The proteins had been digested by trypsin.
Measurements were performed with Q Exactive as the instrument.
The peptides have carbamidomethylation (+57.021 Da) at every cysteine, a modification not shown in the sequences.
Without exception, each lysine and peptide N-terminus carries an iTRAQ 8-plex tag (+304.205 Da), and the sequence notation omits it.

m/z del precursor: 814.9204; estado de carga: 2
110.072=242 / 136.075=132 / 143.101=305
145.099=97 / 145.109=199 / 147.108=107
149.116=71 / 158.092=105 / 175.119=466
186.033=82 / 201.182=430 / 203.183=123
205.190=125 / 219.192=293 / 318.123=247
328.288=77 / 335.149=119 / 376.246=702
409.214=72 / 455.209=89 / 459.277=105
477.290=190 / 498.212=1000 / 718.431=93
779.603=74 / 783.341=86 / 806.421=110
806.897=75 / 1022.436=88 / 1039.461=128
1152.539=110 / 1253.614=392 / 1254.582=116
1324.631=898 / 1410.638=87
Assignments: 175.12 -> y1, 335.15 -> y2, 498.21 -> y3, 783.34 -> y6, 1039.46 -> y8, 1152.54 -> y9, 1253.61 -> y10, 376.25 -> b1, 477.29 -> b2, 718.43 -> b4, 158.09 -> y1-NH3, 318.12 -> y2-NH3, 1022.44 -> y8-NH3, 806.42 -> precursor-NH3²⁺, 136.08 -> Imm-Y
Best hit: ATLQQGLDYCR 0.99
Mods: only the fixed ones
Share of listed intensity explained: 52%
Bonds covered: 8 of 10
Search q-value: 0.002
Protein match: LSS (W5S119)
Position in protein: 312-322